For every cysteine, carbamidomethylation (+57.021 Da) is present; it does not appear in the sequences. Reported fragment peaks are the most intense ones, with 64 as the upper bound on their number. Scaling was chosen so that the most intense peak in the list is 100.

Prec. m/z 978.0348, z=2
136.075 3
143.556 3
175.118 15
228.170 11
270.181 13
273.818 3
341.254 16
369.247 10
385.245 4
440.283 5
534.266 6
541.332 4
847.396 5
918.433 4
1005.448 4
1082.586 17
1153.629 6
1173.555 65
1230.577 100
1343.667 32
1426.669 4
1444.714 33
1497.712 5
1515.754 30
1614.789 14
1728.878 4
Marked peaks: y1 at 175.118, b2 at 228.170, b3 at 341.254, int(IVAT) at 385.245, b9^2 at 440.283, y7 at 847.396, y8 at 918.433, y11 at 1173.555, y12 at 1230.577, y13 at 1343.667, y14 at 1444.714, y15-H2O at 1497.712, y15 at 1515.754, y16 at 1614.789
What it could be:
* VKIVATLGPASAAPEM(+15.99)VER (confidence 0.98)
Elemental formula: C85H147N23O27S | Theoretical neutral mass: 1954.0557 Da | Error: -0.4 ppm | Bonds covered: 11 of 18 | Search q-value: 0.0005 | Observed mass: 1954.055 Da | Stretches of unproven order: V1-K2, A10-S11, A13-E18

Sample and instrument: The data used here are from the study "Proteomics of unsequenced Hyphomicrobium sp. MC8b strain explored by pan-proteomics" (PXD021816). Sample species: Hyphomicrobium sp. MC8b. Experimental condition: strain: MC8b; material: cells; medium: mineral minimal medium; time: exponential phase; genome: PRJEB40967. The protein sample was treated with trypsin for digestion. The data come from Q Exactive HF.